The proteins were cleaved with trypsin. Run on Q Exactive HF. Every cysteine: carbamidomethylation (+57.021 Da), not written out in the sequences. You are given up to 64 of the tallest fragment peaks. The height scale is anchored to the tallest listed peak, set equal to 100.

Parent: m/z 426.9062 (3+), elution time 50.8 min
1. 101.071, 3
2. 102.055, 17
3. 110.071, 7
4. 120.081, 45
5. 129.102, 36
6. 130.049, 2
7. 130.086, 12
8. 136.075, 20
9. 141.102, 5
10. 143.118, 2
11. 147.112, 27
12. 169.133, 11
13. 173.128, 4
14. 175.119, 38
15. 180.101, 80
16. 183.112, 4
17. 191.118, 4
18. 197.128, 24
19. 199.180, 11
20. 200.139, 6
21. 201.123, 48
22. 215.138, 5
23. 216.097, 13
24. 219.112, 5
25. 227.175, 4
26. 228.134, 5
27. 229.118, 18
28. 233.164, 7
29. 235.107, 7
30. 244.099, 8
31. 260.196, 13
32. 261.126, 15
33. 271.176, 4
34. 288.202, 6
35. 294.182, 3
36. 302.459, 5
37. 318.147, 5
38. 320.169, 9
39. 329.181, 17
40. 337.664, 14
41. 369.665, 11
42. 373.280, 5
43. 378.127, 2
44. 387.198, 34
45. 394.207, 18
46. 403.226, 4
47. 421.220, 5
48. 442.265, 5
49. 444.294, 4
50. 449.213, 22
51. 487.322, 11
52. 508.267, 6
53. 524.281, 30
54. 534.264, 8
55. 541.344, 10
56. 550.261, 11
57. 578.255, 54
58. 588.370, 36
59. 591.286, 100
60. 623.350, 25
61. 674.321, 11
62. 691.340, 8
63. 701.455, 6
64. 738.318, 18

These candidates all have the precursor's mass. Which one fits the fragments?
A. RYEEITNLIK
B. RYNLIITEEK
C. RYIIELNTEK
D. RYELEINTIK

A, that is, RYEEITNLIK.

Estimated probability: 99%
Peaks accounted for: 147.112 (y1), 260.196 (y2), 373.280 (y3), 487.322 (y4), 588.370 (y5), 701.455 (y6), 320.169 (b2), 449.213 (b3), 578.255 (b4), 691.340 (b5), 129.102 (y1-H2O), 130.086 (y1-NH3), 421.220 (a3), 550.261 (a4), 329.181 (int ITN), 442.265 (int ITNL), 102.055 (immonium E), 136.075 (immonium Y)
Probable co-eluting peptide: LM[+15.9949]GFPDR (2+, m/z 426.21): 175.119 (y1), 261.126 (b2), 318.147 (b3), 387.198 (y3), 534.264 (y4), 591.286 (y5), 738.318 (y6)